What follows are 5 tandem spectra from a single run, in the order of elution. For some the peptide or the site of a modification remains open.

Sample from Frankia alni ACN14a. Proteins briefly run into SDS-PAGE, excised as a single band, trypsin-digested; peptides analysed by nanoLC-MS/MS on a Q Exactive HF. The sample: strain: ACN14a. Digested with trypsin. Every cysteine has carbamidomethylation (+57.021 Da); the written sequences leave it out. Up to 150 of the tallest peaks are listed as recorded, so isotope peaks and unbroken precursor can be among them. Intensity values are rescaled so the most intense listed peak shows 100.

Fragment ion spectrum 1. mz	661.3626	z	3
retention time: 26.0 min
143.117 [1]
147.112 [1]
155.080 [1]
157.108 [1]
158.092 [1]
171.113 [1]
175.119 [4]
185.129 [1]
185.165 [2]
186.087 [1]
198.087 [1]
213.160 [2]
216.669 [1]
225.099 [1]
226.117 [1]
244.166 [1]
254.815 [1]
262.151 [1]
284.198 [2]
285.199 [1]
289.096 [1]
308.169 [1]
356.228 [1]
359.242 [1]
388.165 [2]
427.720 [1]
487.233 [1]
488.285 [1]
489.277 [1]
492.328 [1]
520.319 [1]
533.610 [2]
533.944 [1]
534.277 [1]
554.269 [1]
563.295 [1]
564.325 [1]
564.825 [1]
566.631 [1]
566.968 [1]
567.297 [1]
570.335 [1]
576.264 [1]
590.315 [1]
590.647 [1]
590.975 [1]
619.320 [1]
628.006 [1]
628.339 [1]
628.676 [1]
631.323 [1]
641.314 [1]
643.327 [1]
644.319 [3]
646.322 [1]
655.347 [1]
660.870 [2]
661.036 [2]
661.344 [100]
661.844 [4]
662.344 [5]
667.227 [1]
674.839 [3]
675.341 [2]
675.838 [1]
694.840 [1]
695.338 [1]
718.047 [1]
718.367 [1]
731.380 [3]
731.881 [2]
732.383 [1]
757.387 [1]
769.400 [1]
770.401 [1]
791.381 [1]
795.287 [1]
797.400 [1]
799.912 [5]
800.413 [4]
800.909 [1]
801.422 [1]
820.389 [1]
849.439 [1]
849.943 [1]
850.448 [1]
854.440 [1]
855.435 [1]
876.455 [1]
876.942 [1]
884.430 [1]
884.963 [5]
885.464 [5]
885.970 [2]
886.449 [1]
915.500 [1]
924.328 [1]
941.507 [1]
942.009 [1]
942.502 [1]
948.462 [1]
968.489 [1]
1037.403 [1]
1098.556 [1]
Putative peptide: VLAVHLSHRNPPGDELAR isolated at M+1
How sure: 99%
Close rivals: n/a
Calculated monoisotopic mass: 1980.0653 Da
Share of listed intensity explained: 32%
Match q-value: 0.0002
Source protein: Adenosylcobinamide kinase (cobU, Q0RFG5)
Protein positions: 262-279
Labelled peaks:
mz,ion
143.117,int. AV-CO
155.080,int. PG
157.108,y_1-H2O
158.092,y_1-NH3
171.113,int. AV
175.119,y_1
185.129,int. LA
185.165,a_2
213.160,b_2
225.099,int. SH
284.198,b_3
285.199,b_3 13C
308.169,int. AVH
359.242,y_3
427.720,y_8 2+
488.285,y_4
492.328,a_5
520.319,b_5
564.325,b_10 2+
564.825,b_10 2+ 13C
566.631,y_15 3+
566.968,y_15 3+ 13C
567.297,y_15 3+ 13C2
590.315,y_16 3+
590.647,y_16 3+ 13C
628.006,y_17 3+
628.339,y_17 3+ 13C
628.676,y_17 3+ 13C2
631.323,y_11 2+
655.347,parent-NH3 3+
674.839,y_12 2+
675.341,y_12 2+ 13C
675.838,y_12 2+ 13C2
731.380,y_13 2+
731.881,y_13 2+ 13C
732.383,y_13 2+ 13C2
757.387,y_7
799.912,y_14 2+
800.413,y_14 2+ 13C
800.909,y_14 2+ 13C2
849.439,y_15 2+
849.943,y_15 2+ 13C
850.448,y_15 2+ 13C2
854.440,y_8
855.435,y_8 13C
876.455,y_16-NH3 2+
884.963,y_16 2+
885.464,y_16 2+ 13C
885.970,y_16 2+ 13C2
941.507,y_17 2+
942.009,y_17 2+ 13C
968.489,y_9

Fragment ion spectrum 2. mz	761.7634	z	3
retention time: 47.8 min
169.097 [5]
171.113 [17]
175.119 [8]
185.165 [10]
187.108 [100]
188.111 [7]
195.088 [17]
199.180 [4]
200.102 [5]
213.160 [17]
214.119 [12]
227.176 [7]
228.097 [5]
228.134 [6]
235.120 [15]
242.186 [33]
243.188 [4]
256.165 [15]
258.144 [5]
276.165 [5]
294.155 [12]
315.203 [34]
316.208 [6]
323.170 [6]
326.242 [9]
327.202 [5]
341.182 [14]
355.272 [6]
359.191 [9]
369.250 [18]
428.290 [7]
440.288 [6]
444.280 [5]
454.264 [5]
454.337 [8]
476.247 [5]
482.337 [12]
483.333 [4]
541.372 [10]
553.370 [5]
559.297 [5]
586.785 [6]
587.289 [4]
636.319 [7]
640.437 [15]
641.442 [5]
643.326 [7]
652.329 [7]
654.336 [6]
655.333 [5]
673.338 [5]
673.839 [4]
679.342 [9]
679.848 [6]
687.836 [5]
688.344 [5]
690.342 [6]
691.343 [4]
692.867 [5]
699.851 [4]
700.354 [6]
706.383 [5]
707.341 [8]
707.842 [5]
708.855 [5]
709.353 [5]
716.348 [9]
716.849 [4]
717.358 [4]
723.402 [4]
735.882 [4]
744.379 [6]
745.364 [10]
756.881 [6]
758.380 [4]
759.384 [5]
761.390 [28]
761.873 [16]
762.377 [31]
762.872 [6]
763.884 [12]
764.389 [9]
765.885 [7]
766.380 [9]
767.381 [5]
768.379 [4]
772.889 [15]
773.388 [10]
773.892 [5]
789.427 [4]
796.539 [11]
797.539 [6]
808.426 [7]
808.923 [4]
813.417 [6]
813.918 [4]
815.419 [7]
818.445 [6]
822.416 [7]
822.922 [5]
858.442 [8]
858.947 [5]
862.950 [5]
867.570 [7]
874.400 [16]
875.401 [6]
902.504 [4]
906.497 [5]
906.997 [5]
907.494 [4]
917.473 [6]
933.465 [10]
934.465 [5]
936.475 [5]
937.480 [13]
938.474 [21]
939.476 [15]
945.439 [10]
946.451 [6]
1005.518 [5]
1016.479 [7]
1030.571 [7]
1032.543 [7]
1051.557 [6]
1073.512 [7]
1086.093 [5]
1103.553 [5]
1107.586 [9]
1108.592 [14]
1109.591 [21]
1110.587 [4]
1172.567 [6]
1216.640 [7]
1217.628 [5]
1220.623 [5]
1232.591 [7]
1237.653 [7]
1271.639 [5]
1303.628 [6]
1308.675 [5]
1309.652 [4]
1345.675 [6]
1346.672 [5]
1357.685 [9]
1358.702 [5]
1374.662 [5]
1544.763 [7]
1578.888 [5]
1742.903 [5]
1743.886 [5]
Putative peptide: IGSTIPHPVQGEEAAGVVLLKPA
How sure: 99%
Close rivals: n/a
Calculated monoisotopic mass: 2282.2634 Da
Share of listed intensity explained: 40%
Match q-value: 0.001
Source protein: Small ribosomal subunit protein uS5 (rpsE, Q0RRQ4)
Protein positions: 100-122
Peptide ends: one end was not made by the enzyme
Labelled peaks:
mz,ion
169.097,y_2-H2O
171.113,b_2
187.108,y_2
188.111,y_2 13C
200.102,int. AAG
228.134,int. AGV
256.165,int. GVV
258.144,b_3
315.203,y_3
316.208,y_3 13C
326.242,int. VLL
327.202,int. AGVV
341.182,b_4-H2O
355.272,int. LLK
359.191,b_4
369.250,int. GVVL
428.290,y_4
454.264,b_5-H2O
454.337,int. VLLK
541.372,y_5
559.297,int. PHPVQ
640.437,y_6
641.442,y_6 13C
673.338,b_13 2+
673.839,b_13 2+ 13C
699.851,b_14-H2O 2+
700.354,b_14-NH3 2+
706.383,b_7
708.855,b_14 2+
709.353,b_14 2+ 13C
744.379,b_15 2+
763.884,b_16-H2O 2+
764.389,b_16-H2O 2+ 13C
772.889,b_16 2+
773.388,b_16 2+ 13C
773.892,b_16 2+ 13C2
796.539,y_8
797.539,y_8 13C
813.417,b_17-H2O 2+
813.918,b_17-H2O 2+ 13C
822.416,b_17 2+
822.922,b_17 2+ 13C
862.950,b_18-H2O 2+
867.570,y_9
902.504,b_9
906.497,y_18 2+
906.997,y_18 2+ 13C
907.494,y_18 2+ 13C2
1030.571,b_10
1216.640,b_12
1345.675,b_13
1346.672,b_13 13C
1544.763,b_16
1742.903,b_18

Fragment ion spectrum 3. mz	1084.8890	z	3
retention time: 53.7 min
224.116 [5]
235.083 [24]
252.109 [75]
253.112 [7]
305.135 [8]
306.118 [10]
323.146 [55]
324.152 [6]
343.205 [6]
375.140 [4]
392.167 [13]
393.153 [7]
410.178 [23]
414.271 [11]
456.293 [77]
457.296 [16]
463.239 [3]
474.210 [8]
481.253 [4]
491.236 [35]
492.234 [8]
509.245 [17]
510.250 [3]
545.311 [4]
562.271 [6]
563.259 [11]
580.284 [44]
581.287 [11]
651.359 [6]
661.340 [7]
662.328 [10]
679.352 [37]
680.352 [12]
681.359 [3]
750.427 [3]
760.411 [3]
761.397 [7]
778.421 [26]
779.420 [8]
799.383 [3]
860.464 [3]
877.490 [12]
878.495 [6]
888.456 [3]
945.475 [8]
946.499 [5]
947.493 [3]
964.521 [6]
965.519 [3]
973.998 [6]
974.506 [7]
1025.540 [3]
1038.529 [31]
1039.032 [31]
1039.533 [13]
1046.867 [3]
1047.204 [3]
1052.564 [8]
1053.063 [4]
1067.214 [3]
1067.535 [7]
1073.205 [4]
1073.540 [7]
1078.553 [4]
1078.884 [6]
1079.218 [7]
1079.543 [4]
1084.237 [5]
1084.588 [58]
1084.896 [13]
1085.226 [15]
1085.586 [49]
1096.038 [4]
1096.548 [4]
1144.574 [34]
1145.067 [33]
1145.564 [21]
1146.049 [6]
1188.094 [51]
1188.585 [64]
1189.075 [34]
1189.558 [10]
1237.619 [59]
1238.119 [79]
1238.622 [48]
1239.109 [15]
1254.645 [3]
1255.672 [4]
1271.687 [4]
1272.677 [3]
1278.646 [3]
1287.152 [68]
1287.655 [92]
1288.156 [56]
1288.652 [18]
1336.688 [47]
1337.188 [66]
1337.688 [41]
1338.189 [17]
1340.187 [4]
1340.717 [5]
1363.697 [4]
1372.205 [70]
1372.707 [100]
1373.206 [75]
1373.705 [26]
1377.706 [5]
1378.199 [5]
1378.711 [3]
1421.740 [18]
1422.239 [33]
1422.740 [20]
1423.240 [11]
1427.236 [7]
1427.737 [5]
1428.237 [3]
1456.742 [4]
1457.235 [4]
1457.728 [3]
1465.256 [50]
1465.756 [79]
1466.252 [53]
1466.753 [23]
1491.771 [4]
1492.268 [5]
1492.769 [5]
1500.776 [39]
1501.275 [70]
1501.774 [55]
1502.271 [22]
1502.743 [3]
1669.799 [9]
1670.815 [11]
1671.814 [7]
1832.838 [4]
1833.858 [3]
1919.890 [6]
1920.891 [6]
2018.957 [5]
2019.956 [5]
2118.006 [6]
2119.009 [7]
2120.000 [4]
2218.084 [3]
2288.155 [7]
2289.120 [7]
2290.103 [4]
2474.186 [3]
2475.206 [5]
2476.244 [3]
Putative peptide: NHASVAVVVSPDEYAQLAEAVRGPGYDLPAR isolated at M+1
How sure: 99%
Close rivals: n/a
Calculated monoisotopic mass: 3250.6371 Da
Share of listed intensity explained: 84%
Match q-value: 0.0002
Source protein: Bifunctional purine biosynthesis protein PurH (purH, Q0RRJ4)
Protein positions: 165-195
Labelled peaks:
mz,ion
224.116,a_2
235.083,b_2-NH3
252.109,b_2
253.112,b_2 13C
305.135,b_3-H2O
306.118,b_3-NH3
323.146,b_3
324.152,b_3 13C
343.205,y_3
392.167,b_4-H2O
393.153,b_4-NH3
410.178,b_4
456.293,y_4
457.296,y_4 13C
481.253,a_5
491.236,b_5-H2O
509.245,b_5
510.250,b_5 13C
562.271,b_6-H2O
563.259,b_6-NH3
580.284,b_6
581.287,b_6 13C
651.359,a_7
661.340,b_7-H2O
662.328,b_7-NH3
679.352,b_7
680.352,b_7 13C
681.359,b_7 13C2
750.427,a_8
760.411,b_8-H2O
761.397,b_8-NH3
778.421,b_8
779.420,b_8 13C
860.464,b_9-NH3
877.490,b_9
878.495,b_9 13C
888.456,y_8
945.475,y_9
964.521,b_10
965.519,b_10 13C
973.998,y_18 2+
974.506,y_18 2+ 13C
1038.529,y_19 2+
1039.032,y_19 2+ 13C
1039.533,y_19 2+ 13C2
1067.535,b_21-NH3 2+
1078.553,parent-H2O 3+
1078.884,parent-H2O 3+ 13C
1079.218,parent-H2O 3+ 13C2
1079.543,parent-H2O 3+ 13C3
1096.038,y_20 2+
1096.548,y_20 2+ 13C
1144.574,y_21 2+
1145.067,y_21 2+ 13C
1145.564,y_21 2+ 13C2
1188.094,y_22 2+
1188.585,y_22 2+ 13C
1237.619,y_23 2+
1238.119,y_23 2+ 13C
1238.622,y_23 2+ 13C2
1271.687,y_12
1278.646,y_24-NH3 2+
1287.152,y_24 2+
1287.655,y_24 2+ 13C
1288.156,y_24 2+ 13C2
1288.652,y_24 2+ 13C3
1336.688,y_25 2+
1337.188,y_25 2+ 13C
1337.688,y_25 2+ 13C2
1338.189,y_25 2+ 13C3
1363.697,y_26-NH3 2+
1372.205,y_26 2+
1372.707,y_26 2+ 13C
1373.206,y_26 2+ 13C2
1373.705,y_26 2+ 13C3
1421.740,y_27 2+
1422.239,y_27 2+ 13C
1422.740,y_27 2+ 13C2
1423.240,y_27 2+ 13C3
1456.742,y_28-NH3 2+
1457.235,y_28-NH3 2+ 13C
1457.728,y_28-NH3 2+ 13C2
1465.256,y_28 2+
1465.756,y_28 2+ 13C
1466.252,y_28 2+ 13C2
1466.753,y_28 2+ 13C3
1491.771,y_29-H2O 2+
1492.268,y_29-H2O 2+ 13C
1492.769,y_29-H2O 2+ 13C2
1500.776,y_29 2+
1501.275,y_29 2+ 13C
1501.774,y_29 2+ 13C2
1502.271,y_29 2+ 13C3

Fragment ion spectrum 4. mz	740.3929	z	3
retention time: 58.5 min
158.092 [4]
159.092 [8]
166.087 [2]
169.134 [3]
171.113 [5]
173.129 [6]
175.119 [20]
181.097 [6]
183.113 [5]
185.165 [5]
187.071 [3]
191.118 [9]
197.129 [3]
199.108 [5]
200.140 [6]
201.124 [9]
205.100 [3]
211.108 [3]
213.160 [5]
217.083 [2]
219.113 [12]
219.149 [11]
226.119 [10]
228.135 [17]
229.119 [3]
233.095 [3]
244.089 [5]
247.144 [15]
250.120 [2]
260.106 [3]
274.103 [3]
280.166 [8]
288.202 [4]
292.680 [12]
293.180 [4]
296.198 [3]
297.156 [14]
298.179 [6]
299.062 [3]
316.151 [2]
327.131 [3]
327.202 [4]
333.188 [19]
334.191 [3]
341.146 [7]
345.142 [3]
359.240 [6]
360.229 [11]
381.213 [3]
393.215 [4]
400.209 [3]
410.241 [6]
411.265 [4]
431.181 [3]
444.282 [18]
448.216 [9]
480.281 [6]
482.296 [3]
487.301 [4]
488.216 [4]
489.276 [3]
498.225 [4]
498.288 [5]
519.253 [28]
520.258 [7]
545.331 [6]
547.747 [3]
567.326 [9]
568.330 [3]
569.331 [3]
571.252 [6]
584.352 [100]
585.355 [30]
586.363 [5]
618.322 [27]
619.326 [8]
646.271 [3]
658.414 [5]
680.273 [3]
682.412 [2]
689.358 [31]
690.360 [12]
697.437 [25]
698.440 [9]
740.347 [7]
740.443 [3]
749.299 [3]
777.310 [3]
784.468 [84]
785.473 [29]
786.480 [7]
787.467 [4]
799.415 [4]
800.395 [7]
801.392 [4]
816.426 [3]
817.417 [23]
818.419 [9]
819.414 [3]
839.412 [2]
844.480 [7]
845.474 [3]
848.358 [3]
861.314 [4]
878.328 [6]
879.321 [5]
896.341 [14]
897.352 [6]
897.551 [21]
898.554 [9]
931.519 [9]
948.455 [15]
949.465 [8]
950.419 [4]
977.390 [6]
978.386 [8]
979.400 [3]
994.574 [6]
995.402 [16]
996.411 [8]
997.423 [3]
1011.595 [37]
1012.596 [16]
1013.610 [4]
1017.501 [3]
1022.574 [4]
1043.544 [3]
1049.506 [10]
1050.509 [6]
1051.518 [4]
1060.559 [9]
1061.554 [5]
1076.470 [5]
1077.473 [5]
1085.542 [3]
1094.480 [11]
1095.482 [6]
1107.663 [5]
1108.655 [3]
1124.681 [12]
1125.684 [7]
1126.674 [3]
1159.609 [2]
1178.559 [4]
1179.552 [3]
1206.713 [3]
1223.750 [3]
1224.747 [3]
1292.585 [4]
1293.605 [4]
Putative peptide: FAMTNDSEVVLNLSLPQALR isolated at M+1
How sure: 99%
Close rivals: n/a
Calculated monoisotopic mass: 2217.1464 Da
Share of listed intensity explained: 55%
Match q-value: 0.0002
Source protein: Uncharacterized protein (FRAAL5174, Q0RFD2)
Protein positions: 8-27
Labelled peaks:
mz,ion
158.092,y_1-NH3
173.129,int. LS-CO
175.119,y_1
183.113,int. LS-H2O
185.165,int. VL-CO
191.118,a_2
200.140,int. LN-CO
201.124,int. LS
205.100,int. MT-CO
211.108,int. EV-H2O
213.160,int. VL
217.083,int. SE
219.113,b_2
226.119,int. PQ
228.135,int. LN
229.119,int. EV
233.095,int. MT
280.166,int. SLP-H2O
288.202,y_2
292.680,y_5 2+
293.180,y_5 2+ 13C
297.156,int. PQA
298.179,int. SLP
316.151,int. SEV
327.202,int. VLN
359.240,y_3
410.241,int. LPQA
431.181,int. DSEV
487.301,y_4
567.326,y_5-NH3
568.330,y_5-NH3 13C
584.352,y_5
585.355,y_5 13C
586.363,y_5 13C2
680.273,b_6
697.437,y_6
698.440,y_6 13C
749.299,b_7-H2O
784.468,y_7
785.473,y_7 13C
786.480,y_7 13C2
878.328,b_8-H2O
896.341,b_8
897.352,b_8 13C
897.551,y_8
898.554,y_8 13C
978.386,b_9-NH3
994.574,y_9-NH3
1011.595,y_9
1012.596,y_9 13C
1076.470,b_10-H2O
1077.473,b_10-H2O 13C
1094.480,b_10
1095.482,b_10 13C
1107.663,y_10-NH3
1124.681,y_10
1125.684,y_10 13C
1206.713,y_11-NH3
1223.750,y_11
1224.747,y_11 13C

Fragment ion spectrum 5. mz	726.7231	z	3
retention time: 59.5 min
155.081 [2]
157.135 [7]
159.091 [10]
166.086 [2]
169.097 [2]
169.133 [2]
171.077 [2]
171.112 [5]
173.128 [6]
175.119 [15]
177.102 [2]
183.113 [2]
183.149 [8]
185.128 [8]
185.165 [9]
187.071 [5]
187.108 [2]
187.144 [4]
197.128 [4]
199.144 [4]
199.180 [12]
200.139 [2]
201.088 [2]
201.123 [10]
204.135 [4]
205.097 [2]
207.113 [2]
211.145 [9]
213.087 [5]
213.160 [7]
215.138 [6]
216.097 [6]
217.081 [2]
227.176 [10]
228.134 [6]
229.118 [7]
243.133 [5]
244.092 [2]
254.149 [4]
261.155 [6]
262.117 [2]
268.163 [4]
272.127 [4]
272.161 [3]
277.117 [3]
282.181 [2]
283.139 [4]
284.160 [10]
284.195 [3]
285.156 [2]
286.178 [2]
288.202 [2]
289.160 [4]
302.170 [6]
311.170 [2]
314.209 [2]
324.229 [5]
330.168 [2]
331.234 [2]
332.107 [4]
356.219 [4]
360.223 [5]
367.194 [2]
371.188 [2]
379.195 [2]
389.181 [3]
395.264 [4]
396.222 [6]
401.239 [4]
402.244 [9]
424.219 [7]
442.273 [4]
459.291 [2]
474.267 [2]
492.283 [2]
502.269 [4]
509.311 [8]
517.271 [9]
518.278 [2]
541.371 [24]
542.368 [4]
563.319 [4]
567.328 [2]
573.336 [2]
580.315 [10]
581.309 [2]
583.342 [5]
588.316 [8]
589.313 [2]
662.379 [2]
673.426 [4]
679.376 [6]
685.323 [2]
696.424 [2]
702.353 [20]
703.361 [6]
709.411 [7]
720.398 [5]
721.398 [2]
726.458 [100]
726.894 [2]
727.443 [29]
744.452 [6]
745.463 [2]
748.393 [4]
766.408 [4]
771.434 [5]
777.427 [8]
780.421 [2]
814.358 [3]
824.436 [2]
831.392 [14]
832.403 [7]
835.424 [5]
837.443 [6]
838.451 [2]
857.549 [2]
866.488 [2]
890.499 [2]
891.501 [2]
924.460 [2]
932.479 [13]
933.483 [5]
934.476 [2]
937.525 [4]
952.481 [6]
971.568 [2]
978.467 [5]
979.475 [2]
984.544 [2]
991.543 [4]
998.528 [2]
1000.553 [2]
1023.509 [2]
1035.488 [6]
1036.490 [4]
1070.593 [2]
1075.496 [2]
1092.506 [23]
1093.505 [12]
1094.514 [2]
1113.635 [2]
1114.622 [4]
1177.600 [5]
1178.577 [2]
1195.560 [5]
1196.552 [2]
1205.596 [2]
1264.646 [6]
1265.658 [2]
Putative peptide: STLVIAISQ[+0.9840]SGETLDTLMAVK
How sure: 60%
Close rivals: STLVIAISQSGETLDTLMAVK isolated at M+1 [10%]
Labelled peaks under the best match:
mz,ion
171.077,b_2-H2O
284.160,b_3-H2O
302.170,b_3
401.239,b_4
580.315,y_11-H2O 2+
662.379,y_6
777.427,y_7
890.499,y_8
891.501,y_8 13C
991.543,y_9
1177.600,y_11
1264.646,y_12
1265.658,y_12 13C